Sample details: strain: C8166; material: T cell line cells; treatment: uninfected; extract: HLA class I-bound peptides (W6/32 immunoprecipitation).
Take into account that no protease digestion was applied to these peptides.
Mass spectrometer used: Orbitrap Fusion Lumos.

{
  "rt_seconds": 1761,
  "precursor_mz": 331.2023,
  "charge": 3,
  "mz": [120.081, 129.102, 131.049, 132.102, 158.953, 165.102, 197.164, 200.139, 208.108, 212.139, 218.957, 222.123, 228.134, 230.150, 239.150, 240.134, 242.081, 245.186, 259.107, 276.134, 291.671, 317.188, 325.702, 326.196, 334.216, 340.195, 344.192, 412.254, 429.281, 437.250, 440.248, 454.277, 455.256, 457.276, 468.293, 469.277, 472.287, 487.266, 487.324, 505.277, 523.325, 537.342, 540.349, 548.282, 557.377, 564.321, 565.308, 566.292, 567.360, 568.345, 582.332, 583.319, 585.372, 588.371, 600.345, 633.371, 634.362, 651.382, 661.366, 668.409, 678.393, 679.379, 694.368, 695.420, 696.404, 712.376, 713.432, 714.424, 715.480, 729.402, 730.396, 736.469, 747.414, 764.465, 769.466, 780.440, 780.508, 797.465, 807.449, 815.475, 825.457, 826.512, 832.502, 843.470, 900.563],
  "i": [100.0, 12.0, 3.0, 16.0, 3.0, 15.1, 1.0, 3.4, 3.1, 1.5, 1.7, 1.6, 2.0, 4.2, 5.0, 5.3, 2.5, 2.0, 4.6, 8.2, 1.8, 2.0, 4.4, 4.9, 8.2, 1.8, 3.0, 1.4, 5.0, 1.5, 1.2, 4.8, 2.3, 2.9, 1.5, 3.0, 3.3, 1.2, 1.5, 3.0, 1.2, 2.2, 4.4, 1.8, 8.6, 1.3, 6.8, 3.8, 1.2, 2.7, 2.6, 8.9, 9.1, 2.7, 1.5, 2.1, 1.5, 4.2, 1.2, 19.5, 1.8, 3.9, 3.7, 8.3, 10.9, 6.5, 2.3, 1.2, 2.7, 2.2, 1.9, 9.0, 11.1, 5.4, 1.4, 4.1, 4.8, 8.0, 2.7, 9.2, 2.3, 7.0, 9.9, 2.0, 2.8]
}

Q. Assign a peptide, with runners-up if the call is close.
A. FQKTKNLL (99%)

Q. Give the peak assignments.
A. 132.102 y1, 245.186 y2, 487.324 y4, 588.371 y5, 276.134 b2, 505.277 b4, 633.371 b5, 317.188 b5++, 747.414 b6, 826.512 y7-H2O, 259.107 b2-NH3, 487.266 b4-H2O, 729.402 b6-H2O, 843.470 b7-NH3, 344.192 TKN internal, 457.276 TKNL internal, 472.287 KTKN internal, 120.081 F immonium

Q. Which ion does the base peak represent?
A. The peak at m/z 120.081 comes from F immonium, that is, the immonium ion of phenylalanine.